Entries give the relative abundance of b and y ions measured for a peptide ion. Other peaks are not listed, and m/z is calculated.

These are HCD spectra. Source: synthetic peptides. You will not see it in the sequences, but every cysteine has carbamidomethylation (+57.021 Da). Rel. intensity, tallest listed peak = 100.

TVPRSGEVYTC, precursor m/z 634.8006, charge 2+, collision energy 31
	179.048: 100 = y1
	201.123: 25 = b2
	280.096: 100 = y2
	364.190: 2 = b7^2
	443.159: 12 = y3
	534.743: 14 = y9^2
	545.780: 2 = b10^2
	727.373: 24 = b7
	826.442: 45 = b8
	989.505: 63 = b9
	1068.478: 87 = y9
	1090.553: 26 = b10

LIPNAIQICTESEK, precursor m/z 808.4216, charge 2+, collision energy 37
	147.113: 37 = y1
	227.175: 13 = b2
	276.155: 18 = y2
	363.187: 54 = y3
	492.230: 26 = y4
	593.278: 45 = y5
	695.338: 15 = y12^2
	753.308: 100 = y6
	866.392: 81 = y7
	994.451: 91 = y8
	1107.535: 54 = y9
	1178.572: 37 = y10
	1292.615: 33 = y11
	1389.668: 27 = y12

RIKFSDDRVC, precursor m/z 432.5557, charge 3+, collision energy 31
	179.048: 39 = y1
	270.192: 35 = b2
	273.182: 33 = b4^2
	278.117: 13 = y2
	316.698: 9 = b5^2
	398.287: 84 = b3
	434.218: 32 = y3
	509.775: 31 = b8^2
	549.245: 93 = y4
	664.272: 69 = y5
	751.304: 100 = y6
	898.372: 27 = y7

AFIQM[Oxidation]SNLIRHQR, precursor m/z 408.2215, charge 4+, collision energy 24
	175.119: 14 = y1
	219.113: 47 = b2
	298.672: 4 = y4^2
	303.178: 4 = y2
	332.197: 7 = b3
	355.214: 24 = y5^2
	390.877: 3 = y9^3
	411.756: 53 = y6^2
	433.563: 26 = y10^3
	440.236: 4 = y3
	460.255: 13 = b4
	468.778: 39 = y7^2
	471.258: 60 = y11^3
	512.294: 64 = y8^2
	520.281: 9 = y12^3
	585.812: 100 = y9^2
	607.291: 5 = b5
	649.841: 85 = y10^2
	706.383: 2 = y11^2

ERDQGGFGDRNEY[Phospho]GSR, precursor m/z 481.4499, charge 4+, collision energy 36
	175.119: 16 = y1
	286.151: 5 = b2
	319.172: 6 = y3
	401.178: 12 = b3
	481.198: 50 = y7^2
	481.702: 13 = b9^2
	538.711: 6 = y8^2
	562.202: 10 = y4
	567.222: 100 = y9^2
	640.756: 26 = y10^2
	643.279: 24 = b6
	669.267: 5 = y11^2
	697.778: 19 = y12^2
	805.288: 13 = y6

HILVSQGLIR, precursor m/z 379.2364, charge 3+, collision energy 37
	175.119: 78 = y1
	251.150: 100 = b2
	288.203: 48 = y2
	364.234: 70 = b3
	401.287: 14 = y3
	458.309: 87 = y4
	463.303: 20 = b4
	586.367: 11 = y5
	673.399: 7 = y6

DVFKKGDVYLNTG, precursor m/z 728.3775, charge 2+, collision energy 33
	177.087: 84 = y2
	215.103: 100 = b2
	291.130: 43 = y3
	362.171: 18 = b3
	395.708: 5 = b7^2
	404.214: 9 = y4
	445.243: 5 = b8^2
	490.266: 10 = b4
	526.774: 10 = b9^2
	567.277: 2 = y5
	583.316: 16 = b10^2
	618.361: 19 = b5
	621.330: 8 = y11^2
	640.338: 31 = b11^2
	670.864: 2 = y12^2
	675.382: 27 = b6
	690.862: 7 = b12^2
	790.409: 31 = b7
	889.478: 34 = b8
	966.489: 8 = y9
	1052.541: 39 = b9
	1094.584: 7 = y10
	1165.625: 36 = b10
	1241.652: 6 = y11
	1279.668: 8 = b11

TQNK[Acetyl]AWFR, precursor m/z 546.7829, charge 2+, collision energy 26
	175.119: 8 = y1
	230.114: 38 = b2
	322.187: 15 = y2
	344.156: 3 = b3
	432.230: 5 = y6^2
	496.259: 8 = y7^2
	508.267: 23 = y3
	514.262: 8 = b4
	579.304: 29 = y4
	585.299: 4 = b5
	749.409: 17 = y5
	771.378: 1 = b6
	863.452: 100 = y6
	918.447: 1 = b7
	991.511: 2 = y7